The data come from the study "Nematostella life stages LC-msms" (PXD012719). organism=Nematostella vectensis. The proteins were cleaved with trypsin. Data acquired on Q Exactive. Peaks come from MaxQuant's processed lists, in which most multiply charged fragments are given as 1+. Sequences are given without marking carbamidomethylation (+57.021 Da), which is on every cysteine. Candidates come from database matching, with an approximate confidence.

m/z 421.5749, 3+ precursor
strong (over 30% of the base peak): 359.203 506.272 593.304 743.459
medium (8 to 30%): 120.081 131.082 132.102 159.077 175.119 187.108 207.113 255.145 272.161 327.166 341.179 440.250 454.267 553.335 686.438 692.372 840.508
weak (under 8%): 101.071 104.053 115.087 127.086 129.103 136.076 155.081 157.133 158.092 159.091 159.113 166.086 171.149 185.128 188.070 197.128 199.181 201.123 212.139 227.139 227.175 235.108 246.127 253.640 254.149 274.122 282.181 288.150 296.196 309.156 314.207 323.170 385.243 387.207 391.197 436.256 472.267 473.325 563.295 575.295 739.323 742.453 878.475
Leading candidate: SAILSVVSFSPR (confidence 99%)
Formula: C57H95N15O17
Error: -0.1 ppm
Share of listed intensity explained: 66%
Bond coverage: 8 of 11
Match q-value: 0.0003
Species: Nematostella vectensis
Measured neutral mass: 1261.703 Da
Order not fixed by the main ion series: S1-A2, S5-V6, S10-P11
Fragment ions:
| m/z | ion |
|---|---|
| 120.081 | F immonium |
| 131.082 | a2+ |
| 157.133 | AI-CO internal |
| 158.092 | y1-NH3+ |
| 159.077 | b2+ |
| 159.113 | SV-CO internal |
| 175.119 | y1+ |
| 185.128 | AI internal |
| 187.108 | SV internal |
| 199.181 | IL-CO internal |
| 201.123 | LS internal |
| 207.113 | SF-CO internal |
| 227.175 | IL internal |
| 235.108 | SF internal |
| 253.640 | y4++ |
| 254.149 | b3-H2O+ |
| 255.145 | y2-NH3+ |
| 272.161 | b3+ |
| 288.150 | y5-H2O++ |
| 296.196 | ILS-H2O internal |
| 314.207 | ILS internal |
| 359.203 | y3+ |
| 385.243 | b4+ |
| 454.267 | b5-H2O+ |
| 506.272 | y4+ |
| 553.335 | b6-H2O+ |
| 575.295 | y5-H2O+ |
| 593.304 | y5+ |
| 692.372 | y6+ |
| 878.475 | y8+ |